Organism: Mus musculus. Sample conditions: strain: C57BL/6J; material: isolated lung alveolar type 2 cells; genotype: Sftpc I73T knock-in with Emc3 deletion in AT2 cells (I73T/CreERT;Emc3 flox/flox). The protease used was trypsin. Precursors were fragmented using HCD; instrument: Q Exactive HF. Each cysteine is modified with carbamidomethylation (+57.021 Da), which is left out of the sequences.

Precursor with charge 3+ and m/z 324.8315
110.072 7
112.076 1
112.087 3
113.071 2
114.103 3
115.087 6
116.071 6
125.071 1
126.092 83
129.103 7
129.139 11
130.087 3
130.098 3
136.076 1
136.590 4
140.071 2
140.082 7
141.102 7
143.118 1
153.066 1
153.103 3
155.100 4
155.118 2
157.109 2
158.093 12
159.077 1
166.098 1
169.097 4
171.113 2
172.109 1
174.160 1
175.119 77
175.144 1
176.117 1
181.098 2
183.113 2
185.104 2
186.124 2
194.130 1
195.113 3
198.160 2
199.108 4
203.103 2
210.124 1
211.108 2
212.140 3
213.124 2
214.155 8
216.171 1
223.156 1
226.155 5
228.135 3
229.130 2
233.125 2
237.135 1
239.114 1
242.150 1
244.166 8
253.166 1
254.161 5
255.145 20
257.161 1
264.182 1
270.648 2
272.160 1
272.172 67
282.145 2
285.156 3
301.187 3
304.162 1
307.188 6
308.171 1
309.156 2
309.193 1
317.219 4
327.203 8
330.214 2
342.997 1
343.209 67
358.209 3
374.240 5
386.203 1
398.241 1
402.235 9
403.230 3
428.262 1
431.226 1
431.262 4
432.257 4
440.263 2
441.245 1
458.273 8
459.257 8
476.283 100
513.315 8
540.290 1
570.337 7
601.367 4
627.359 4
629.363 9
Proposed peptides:
#1 TTETHVER	probable
Mods: none
Formula: C39H65N13O16
Monoisotopic mass: 971.4672 Da
Matched intensity: 16%
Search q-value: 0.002
Protein: Tyrosine-protein phosphatase non-receptor type 23 (Ptpn23, Q6PB44)
Protein's organism: Mus musculus
Residues whose order the peaks leave open: E3-T4
Labelled peaks:
  110.072 imm(H)
  112.087 imm(R-NH3)
  157.109 y1-H2O+
  158.093 y1-NH3+
  175.119 y1+
  203.103 b2+
  270.648 y4++
  304.162 y2+
  386.203 y3-NH3+
  403.230 y3+
  540.290 y4+